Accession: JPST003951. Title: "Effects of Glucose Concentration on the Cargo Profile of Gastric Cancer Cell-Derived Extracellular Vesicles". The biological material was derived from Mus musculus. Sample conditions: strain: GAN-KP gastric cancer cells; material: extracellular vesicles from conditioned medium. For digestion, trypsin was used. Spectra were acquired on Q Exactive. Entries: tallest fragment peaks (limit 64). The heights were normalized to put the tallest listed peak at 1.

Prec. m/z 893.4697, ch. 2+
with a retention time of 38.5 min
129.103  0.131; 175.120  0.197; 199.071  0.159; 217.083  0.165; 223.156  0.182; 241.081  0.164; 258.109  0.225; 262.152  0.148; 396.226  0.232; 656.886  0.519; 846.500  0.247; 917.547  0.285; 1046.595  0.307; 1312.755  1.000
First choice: DTQEPGIQAGTVTIISR
Certainty: 90%
Chemical formula: C75H128N22O28 | Backbone bonds with an ion: 6 of 16 | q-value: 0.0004 | Protein's organism: Mus musculus | Neutral mass: 1784.925 Da
Peak identities: 175.120 [y1] | 199.071 [b2-H2O] | 217.083 [b2] | 258.109 [int QE] | 262.152 [y2] | 396.226 [int PGIQ] | 656.886 [y13++] | 846.500 [y8] | 917.547 [y9] | 1312.755 [y13]